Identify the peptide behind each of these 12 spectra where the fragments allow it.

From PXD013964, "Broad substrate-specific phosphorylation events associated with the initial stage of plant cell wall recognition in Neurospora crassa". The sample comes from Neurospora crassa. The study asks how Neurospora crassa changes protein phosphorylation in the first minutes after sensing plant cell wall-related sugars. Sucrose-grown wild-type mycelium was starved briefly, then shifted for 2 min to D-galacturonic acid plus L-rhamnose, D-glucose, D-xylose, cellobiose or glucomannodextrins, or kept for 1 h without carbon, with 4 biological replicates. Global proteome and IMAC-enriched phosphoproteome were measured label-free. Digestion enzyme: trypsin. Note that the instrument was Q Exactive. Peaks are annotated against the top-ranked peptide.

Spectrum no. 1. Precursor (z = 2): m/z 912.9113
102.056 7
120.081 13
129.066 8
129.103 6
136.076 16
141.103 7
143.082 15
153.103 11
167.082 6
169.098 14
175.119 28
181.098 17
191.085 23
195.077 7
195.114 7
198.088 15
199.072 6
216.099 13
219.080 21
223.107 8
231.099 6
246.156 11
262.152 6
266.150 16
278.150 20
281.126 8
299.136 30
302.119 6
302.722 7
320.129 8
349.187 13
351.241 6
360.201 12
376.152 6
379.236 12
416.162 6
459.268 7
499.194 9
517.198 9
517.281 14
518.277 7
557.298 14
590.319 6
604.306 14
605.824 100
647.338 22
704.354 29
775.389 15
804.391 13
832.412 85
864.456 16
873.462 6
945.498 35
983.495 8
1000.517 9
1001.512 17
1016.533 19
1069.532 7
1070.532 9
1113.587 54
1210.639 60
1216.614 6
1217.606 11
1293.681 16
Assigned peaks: y13^2 at 605.824; y9 at 832.412; y13 at 1210.639; y12 at 1113.587; y10 at 945.498; y7 at 704.354; y1 at 175.119; a2 at 191.085; y6 at 647.338; b2 at 219.080; y11 at 1016.533; int(PPA) at 266.150; y14-H3PO4 at 1293.681; int(TN-H2O) at 198.088; y8 at 775.389; int(PA) at 169.098; y12^2 at 557.298; int(TN) at 216.099; int(PPAL) at 379.236; y3 at 360.201; y2 at 246.156; b3 at 320.129; int(GA) at 129.066; int(PA-CO) at 141.103; y4 at 459.268; int(PP) at 195.114; b3-H2O at 302.119; b4-H2O at 416.162
Sequence: SMTNT(+79.97)PPALGAGGMVNAR
Confidence: high
PTMs: phosphorylation on T5; Molecular formula: C71H122N23O27PS2; Intensity explained: 64%; Bonds covered: 14 of 17

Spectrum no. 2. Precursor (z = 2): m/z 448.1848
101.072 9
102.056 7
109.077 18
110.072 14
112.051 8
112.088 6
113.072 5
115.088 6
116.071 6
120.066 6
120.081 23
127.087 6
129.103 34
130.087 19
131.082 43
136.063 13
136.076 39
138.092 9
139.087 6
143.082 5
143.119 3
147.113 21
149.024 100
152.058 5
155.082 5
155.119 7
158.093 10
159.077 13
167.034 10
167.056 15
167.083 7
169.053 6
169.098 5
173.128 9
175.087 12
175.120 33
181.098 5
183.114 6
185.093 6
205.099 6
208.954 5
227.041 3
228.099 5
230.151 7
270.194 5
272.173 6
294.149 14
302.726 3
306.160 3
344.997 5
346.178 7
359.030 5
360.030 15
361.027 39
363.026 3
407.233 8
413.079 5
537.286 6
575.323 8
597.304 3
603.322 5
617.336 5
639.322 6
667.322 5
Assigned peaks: a2 at 131.082; imm(Y) at 136.076; y1-H2O at 129.103; y1 at 147.113; y1-NH3 at 130.087; y2 at 294.149; b2 at 159.077; y3 at 407.233; y2-CH4SO at 230.151; y5-H3PO4 at 639.322; b3-H3PO4 at 228.099
Sequence: SAS(+79.97)YLM(+15.99)K
Confidence: high
PTMs: phosphorylation on S3 and oxidation on M6; Molecular formula: C35H59N8O15PS; Intensity explained: 28%; Bonds covered: 4 of 6

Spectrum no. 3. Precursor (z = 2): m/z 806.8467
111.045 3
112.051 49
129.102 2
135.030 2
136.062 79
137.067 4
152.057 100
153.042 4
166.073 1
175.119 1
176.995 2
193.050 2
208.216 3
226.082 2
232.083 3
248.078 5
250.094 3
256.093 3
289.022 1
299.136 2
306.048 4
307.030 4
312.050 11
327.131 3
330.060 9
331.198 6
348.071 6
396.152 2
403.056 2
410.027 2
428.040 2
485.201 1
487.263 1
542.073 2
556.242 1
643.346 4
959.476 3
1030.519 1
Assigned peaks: y3 at 331.198; y7 at 643.346; b3-H2O at 256.093; b4-H2O at 327.131; y11 at 959.476; y1-H2O at 129.102; y12 at 1030.519; b6-H3PO4 at 485.201; b7-H3PO4 at 556.242
Sequence: DASAS(+79.97)AAGSATPSGAPSK
Confidence: low
Next best: DAS(+79.97)ASAAGSATPSGAPSK [very low]

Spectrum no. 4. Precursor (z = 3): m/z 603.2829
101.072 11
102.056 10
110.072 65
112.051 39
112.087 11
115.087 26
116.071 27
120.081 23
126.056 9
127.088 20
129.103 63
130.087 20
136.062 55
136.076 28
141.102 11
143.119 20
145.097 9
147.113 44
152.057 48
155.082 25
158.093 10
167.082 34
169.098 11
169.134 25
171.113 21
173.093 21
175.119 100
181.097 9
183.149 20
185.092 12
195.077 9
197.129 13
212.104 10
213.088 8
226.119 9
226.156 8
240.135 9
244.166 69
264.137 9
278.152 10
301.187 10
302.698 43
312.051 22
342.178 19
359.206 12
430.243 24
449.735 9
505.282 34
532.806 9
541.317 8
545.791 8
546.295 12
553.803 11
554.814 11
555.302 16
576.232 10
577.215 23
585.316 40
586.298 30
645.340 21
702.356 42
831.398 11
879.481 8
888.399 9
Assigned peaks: y1 at 175.119; y8 at 702.356; y4 at 430.243; b5-H2O at 577.215; y7 at 645.340; y3-NH3 at 342.178; y3 at 359.206; imm(R-NH3) at 112.087; y9 at 831.398; imm(E) at 102.056; y1-NH3 at 158.093; b8-H2O at 888.399; b9-H3PO4 at 879.481
Sequence: SRS(+79.97)PSPLTAEGGSAAPSR
Confidence: low
Next best: SRSPS(+79.97)PLTAEGGSAAPSR [very low]; S(+79.97)RSPSPLTAEGGSAAPSR [very low]

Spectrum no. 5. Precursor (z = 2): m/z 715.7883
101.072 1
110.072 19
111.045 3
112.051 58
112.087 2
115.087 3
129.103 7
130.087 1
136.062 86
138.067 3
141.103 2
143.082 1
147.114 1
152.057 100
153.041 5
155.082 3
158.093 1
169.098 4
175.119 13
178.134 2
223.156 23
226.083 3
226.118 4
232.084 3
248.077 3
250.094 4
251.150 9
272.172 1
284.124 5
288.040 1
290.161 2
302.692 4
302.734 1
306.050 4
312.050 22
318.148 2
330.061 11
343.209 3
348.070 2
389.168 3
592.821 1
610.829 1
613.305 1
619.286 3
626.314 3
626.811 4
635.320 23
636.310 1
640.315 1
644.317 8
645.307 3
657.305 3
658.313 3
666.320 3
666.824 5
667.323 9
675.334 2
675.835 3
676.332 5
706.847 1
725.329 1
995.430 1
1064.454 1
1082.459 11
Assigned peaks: a2 at 223.156; imm(H) at 110.072; y1 at 175.119; y11-H3PO4 at 1082.459; b2 at 251.150; imm(R-NH3) at 112.087; y7 at 725.329; y1-NH3 at 158.093; y10-H3PO4 at 995.430
Sequence: HISS(+79.97)NSMSSTSGR
Confidence: very low
Next best: HIS(+79.97)SNSMSSTSGR [very low]; HISSNS(+79.97)MSSTSGR [very low]

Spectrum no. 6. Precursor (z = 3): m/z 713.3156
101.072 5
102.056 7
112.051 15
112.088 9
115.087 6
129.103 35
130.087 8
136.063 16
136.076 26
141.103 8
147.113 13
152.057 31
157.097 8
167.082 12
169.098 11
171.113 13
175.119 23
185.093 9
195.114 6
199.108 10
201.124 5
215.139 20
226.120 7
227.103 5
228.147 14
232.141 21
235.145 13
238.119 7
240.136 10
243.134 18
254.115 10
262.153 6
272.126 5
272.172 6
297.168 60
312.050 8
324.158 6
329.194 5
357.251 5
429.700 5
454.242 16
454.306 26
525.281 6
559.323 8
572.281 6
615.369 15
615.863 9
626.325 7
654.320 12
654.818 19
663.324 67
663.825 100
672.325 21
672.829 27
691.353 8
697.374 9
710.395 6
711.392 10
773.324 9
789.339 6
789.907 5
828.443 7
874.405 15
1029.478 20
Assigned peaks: y1-H2O at 129.103; y4 at 454.306; y1 at 147.113; a2 at 171.113; b2 at 199.108; imm(R-NH3) at 112.088; y1-NH3 at 130.087; y11^2 at 626.325; imm(E) at 102.056; b7-H3PO4 at 789.339; b5-H3PO4 at 525.281; y3 at 357.251; imm(Q) at 101.072
Sequence: TPSRT(+79.97)PS(+79.97)PPTQMNEPPIK
Confidence: low
Next best: TPS(+79.97)RTPS(+79.97)PPTQMNEPPIK [very low]; T(+79.97)PSRTPS(+79.97)PPTQMNEPPIK [very low]

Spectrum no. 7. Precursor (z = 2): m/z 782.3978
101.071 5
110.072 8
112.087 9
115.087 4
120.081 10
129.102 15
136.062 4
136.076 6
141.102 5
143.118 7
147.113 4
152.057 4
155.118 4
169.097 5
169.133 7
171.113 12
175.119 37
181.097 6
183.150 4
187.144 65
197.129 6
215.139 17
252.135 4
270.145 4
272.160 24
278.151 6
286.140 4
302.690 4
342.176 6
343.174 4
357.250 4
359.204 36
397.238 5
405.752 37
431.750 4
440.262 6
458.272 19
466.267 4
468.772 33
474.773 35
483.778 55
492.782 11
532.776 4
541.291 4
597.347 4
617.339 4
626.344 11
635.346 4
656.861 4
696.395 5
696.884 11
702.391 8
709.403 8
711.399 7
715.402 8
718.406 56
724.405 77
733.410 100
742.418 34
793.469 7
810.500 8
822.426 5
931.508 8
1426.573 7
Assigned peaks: parent-H3PO4^2 at 733.410; a2 at 187.144; y9-H3PO4^2 at 483.778; y7^2 at 405.752; y1 at 175.119; y3 at 359.204; b3 at 272.160; y4 at 458.272; b2 at 215.139; int(IG) at 171.113; y12-H3PO4^2 at 626.344; imm(R-NH3) at 112.087; y7 at 810.500; int(IG-CO) at 143.118; y7-NH3 at 793.469; b2-H2O at 197.129; y3-NH3 at 342.176; y4-H2O at 440.262; y7-NH3^2 at 397.238; int(GLD) at 286.140; y10-H3PO4^2 at 541.291; y5-NH3 at 597.347
Sequence: TIGLDSS(+79.97)PVRVPSR
Confidence: high
PTMs: phosphorylation on S7; Molecular formula: C63H111N20O24P; Intensity explained: 51%; Bonds covered: 6 of 13

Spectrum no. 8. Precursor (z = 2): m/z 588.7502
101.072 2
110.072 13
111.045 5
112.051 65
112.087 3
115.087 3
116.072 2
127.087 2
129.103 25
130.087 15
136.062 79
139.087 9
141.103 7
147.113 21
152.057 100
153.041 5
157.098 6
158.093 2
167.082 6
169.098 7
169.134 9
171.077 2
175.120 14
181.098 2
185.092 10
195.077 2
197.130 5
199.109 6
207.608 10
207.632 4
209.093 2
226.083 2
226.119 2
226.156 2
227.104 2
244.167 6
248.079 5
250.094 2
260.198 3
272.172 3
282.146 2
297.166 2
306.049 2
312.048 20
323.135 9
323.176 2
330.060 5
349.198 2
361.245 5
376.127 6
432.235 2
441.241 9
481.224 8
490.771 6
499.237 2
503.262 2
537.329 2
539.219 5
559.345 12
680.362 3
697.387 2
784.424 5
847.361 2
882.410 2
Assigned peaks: y1-H2O at 129.103; y1 at 147.113; y1-NH3 at 130.087; y5 at 559.345; a2 at 169.134; y3 at 361.245; b2 at 197.130; y9^2 at 539.219; y2 at 260.198
Sequence: VPS(+79.97)SS(+79.97)PTTIK
Confidence: low
Next best: VPS(+79.97)S(+79.97)SPTTIK [very low]; VPSS(+79.97)S(+79.97)PTTIK [very low]

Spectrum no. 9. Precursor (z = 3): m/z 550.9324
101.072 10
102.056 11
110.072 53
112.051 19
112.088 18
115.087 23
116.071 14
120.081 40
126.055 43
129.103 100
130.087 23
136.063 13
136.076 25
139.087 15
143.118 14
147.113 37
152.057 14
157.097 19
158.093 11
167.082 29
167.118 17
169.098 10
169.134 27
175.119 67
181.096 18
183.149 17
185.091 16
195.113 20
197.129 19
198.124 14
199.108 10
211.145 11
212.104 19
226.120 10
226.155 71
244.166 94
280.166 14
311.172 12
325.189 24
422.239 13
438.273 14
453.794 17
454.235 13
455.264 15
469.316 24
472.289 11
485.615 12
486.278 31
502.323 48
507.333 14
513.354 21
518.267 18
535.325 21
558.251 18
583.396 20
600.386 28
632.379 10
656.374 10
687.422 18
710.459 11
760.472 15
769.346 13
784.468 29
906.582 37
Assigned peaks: y1-H2O at 129.103; y1 at 147.113; y7 at 784.468; y5 at 600.386; y1-NH3 at 130.087; y4 at 513.354; y6 at 687.422; b6-H3PO4 at 558.251; parent-H3PO4^3 at 518.267; imm(R-NH3) at 112.088; b8-H3PO4 at 769.346
Sequence: S(+79.97)DSKSAPNPSSPIRK
Confidence: very low
Next best: SDS(+79.97)KSAPNPSSPIRK [very low]; SDSKS(+79.97)APNPSSPIRK [very low]

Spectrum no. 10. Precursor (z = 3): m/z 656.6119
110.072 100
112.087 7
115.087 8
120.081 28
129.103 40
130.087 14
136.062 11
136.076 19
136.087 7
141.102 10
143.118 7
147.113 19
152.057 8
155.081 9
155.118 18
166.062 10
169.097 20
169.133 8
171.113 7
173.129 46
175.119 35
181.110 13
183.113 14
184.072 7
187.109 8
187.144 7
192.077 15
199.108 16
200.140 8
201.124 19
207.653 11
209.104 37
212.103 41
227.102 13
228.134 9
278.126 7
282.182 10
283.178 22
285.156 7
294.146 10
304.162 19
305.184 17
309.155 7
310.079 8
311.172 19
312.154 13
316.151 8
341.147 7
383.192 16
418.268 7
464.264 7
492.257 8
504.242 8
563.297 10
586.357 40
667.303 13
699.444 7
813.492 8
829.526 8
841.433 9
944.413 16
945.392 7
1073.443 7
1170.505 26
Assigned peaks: imm(H) at 110.072; b2 at 209.104; y1 at 175.119; y9 at 1170.505; imm(Y) at 136.076; y2 at 304.162; y7 at 944.413; a2 at 181.110; y5 at 667.303; b6-H3PO4 at 563.297; y4 at 504.242; imm(R-NH3) at 112.087; b3-H3PO4 at 278.126; int(PEN) at 341.147; y8 at 1073.443
Sequence: AHS(+79.97)ATLHPENYYAEER
Confidence: moderate
Next best: AHSAT(+79.97)LHPENYYAEER [very low]

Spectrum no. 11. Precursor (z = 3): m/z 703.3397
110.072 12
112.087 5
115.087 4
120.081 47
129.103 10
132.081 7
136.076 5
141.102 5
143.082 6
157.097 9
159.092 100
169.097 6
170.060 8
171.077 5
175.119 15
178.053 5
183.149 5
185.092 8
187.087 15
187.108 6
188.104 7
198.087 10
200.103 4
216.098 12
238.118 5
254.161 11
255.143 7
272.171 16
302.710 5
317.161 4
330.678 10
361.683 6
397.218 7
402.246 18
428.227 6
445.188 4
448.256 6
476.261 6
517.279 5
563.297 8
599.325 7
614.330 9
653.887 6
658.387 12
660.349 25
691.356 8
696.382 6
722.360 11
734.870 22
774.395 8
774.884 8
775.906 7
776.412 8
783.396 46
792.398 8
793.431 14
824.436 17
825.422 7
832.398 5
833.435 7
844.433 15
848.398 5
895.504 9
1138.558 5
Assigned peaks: imm(F) at 120.081; y4 at 402.246; y16-H3PO4^2 at 824.436; y1 at 175.119; b2 at 216.098; b2-H2O at 198.087; y6 at 614.330; y15-H3PO4^2 isotope at 776.412; y15-H3PO4^2 at 775.906; a2 at 188.104; imm(R-NH3) at 112.087
Sequence: NTFPPPRS(+79.97)PTTAFPDLGGR
Confidence: low
Next best: NTFPPPRSPTT(+79.97)AFPDLGGR [very low]; NTFPPPRSPT(+79.97)TAFPDLGGR [very low]

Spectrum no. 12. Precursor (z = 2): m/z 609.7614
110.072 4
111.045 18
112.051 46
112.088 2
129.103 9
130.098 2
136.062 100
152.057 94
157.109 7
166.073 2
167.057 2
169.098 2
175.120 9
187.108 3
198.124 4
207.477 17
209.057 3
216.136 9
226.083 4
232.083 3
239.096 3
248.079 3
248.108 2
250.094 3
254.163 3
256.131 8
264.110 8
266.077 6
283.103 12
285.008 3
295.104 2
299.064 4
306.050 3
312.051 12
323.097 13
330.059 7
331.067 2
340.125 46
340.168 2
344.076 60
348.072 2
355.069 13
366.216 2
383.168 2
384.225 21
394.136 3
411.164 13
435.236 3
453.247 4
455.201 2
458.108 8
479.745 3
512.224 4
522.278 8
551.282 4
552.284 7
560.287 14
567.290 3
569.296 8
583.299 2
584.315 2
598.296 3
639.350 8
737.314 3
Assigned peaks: b4 at 340.125; y4-H3PO4 at 384.225; b4-NH3 at 323.097; b5 at 411.164; b3 at 283.103; y7-H3PO4 at 639.350; y3-H3PO4 at 256.131; b3-NH3 at 266.077; b2 at 226.083; y2 at 187.108; b5-NH3 at 394.136; b9 at 737.314; b2-NH3 at 209.057; a5 at 383.168; y2-H2O at 169.098
Sequence: (-17.03)-QNGGAAPASKS(+79.97)PA
Confidence: very high
PTMs: cyclisation to pyroglutamate on the N-terminus and phosphorylation on S11; Molecular formula: C47H76N15O21P; Intensity explained: 22%; Bonds covered: 6 of 12